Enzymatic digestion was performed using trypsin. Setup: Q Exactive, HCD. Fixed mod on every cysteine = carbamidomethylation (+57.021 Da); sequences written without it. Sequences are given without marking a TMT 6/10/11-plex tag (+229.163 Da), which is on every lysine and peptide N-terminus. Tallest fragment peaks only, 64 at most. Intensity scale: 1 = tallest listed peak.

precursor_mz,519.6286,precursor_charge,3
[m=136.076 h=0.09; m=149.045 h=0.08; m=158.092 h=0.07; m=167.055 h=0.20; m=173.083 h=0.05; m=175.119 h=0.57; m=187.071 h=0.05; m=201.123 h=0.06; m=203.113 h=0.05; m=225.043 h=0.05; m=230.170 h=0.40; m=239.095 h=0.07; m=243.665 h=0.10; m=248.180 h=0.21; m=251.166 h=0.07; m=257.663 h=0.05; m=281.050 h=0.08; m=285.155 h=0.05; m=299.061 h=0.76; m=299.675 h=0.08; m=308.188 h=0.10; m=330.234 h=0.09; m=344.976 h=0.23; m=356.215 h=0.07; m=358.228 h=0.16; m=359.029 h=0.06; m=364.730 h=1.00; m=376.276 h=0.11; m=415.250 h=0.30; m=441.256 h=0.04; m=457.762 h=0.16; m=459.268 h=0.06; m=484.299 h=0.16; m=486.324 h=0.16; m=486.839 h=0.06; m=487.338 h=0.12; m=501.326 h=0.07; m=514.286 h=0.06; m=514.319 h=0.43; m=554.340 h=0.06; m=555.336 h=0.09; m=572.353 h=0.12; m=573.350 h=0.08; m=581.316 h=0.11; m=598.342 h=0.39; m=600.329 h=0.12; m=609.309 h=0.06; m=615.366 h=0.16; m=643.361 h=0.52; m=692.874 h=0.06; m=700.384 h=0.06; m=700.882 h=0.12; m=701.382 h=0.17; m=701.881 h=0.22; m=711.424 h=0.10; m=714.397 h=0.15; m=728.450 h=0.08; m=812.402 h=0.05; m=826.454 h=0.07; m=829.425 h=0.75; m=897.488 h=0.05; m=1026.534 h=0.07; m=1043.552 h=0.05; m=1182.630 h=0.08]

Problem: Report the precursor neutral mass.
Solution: Result 1555.864 Da; calc: (m/z − 1.00728) × 3.

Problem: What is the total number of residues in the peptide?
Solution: Peptide length = 12 residues.

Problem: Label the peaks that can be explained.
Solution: 175.119 y1, 501.326 y4, 251.166 y4²⁺, 615.366 y5, 308.188 y5²⁺, 728.450 y6, 364.730 y6²⁺, 457.762 y8²⁺, 1043.552 y9, 600.329 y11²⁺, 358.228 b1, 415.250 b2, 514.319 b3, 643.361 b4, 714.397 b5, 829.425 b6, 158.092 y1-NH3, 484.299 y4-NH3, 598.342 y5-NH3, 299.675 y5-NH3²⁺, 711.424 y6-NH3, 356.215 y6-NH3²⁺, 826.454 y7-NH3, 897.488 y8-NH3, 1026.534 y9-NH3, 1182.630 y11-NH3, 812.402 b6-NH3, 330.234 a1, 486.324 a3, 187.071 int(AD), 285.155 int(ING), 441.256 int(NGLR), 230.170 tag ion

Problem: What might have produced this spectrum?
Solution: QGVEADINGLRR - firm, 99%

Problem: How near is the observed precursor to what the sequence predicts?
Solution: Error in ppm: +0.4 (calculated m/z 519.6284).